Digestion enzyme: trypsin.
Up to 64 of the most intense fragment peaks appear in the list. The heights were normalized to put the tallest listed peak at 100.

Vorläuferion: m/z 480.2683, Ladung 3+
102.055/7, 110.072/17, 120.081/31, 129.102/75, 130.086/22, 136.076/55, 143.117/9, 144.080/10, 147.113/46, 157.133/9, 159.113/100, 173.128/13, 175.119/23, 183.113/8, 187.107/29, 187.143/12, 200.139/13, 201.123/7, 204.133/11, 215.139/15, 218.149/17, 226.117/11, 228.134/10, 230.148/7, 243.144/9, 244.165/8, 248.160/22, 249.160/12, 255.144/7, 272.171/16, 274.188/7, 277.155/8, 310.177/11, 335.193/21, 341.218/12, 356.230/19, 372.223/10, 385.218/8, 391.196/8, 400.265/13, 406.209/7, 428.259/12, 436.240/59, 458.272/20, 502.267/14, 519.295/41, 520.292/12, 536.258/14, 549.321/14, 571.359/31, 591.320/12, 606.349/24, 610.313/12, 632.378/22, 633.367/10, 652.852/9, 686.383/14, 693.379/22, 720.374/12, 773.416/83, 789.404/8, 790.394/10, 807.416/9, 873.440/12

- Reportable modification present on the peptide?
  Modifications to report: none.

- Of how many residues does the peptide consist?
  It contains 13 residues.

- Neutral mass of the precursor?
  A neutral mass of 1437.783 Da follows from (m/z − 1.00728) × 3.

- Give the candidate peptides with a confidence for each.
  KNIYLNSGLTSTK
Certainty: 99%

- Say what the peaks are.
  {"y1-18": 129.102, "y1-17": 130.086, "immonium Y": 136.076, "y1": 147.113, "b2-17": 226.117, "y2-18": 230.148, "b2": 243.144, "y2": 248.160, "y3": 335.193, "b3": 356.230, "int(NIY)": 391.196, "y4": 436.240, "b4-17": 502.267, "b4": 519.295, "y5": 549.321, "y6": 606.349, "b5": 632.378, "y7": 693.379, "y8-18": 789.404, "y8-17": 790.394, "y8": 807.416, "b8-17": 873.440}

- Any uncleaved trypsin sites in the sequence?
  It contains 1, located after K1.

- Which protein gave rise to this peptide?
  Disintegrin and metalloproteinase domain-containing protein 17 (Adam17, Q9Z0F8), residues 376 to 388.

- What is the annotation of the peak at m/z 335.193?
  m/z 335.193, ion y3, the last 3 residues (STK), charge 1+.

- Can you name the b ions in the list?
  b2, b3, b4 and b5.